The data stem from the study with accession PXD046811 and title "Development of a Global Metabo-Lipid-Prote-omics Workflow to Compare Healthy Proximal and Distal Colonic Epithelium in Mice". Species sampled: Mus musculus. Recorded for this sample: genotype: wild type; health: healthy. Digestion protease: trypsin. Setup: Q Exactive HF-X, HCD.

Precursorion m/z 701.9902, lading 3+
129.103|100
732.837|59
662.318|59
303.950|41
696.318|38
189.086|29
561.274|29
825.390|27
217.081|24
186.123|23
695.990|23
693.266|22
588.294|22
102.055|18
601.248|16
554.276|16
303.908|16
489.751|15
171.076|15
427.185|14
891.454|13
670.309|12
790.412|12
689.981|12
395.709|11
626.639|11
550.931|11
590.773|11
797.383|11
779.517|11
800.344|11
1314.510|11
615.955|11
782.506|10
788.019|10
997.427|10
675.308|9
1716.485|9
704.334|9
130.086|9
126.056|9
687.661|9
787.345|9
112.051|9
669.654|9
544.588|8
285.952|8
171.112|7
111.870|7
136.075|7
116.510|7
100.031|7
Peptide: (pyro)-QDDLGKGGNEESTKTGNAGSR
Confidence in the match: highly likely
PTMs: cyclisation to pyroglutamate on the N-terminus; Precursor mass error: +1.1 ppm; Intensity explained: 41%; Bond coverage: 11 of 20; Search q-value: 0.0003; Source protein: Superoxide dismutase [Cu-Zn] (Sod1, P08228); Taxon: Mus musculus
Assignments: 732.84 -> y15²⁺ | 662.32 -> y7 | 696.32 -> precursor-NH3³⁺ | 561.27 -> y6 | 825.39 -> y17²⁺ | 695.99 -> precursor-H2O³⁺ | 588.29 -> y18³⁺ | 102.06 -> imm E | 554.28 -> y11²⁺ | 489.75 -> y10²⁺ | 891.45 -> y9 | 790.41 -> y8 | 395.71 -> y8²⁺ | 626.64 -> y19³⁺ | 997.43 -> b10 | 704.33 -> y14²⁺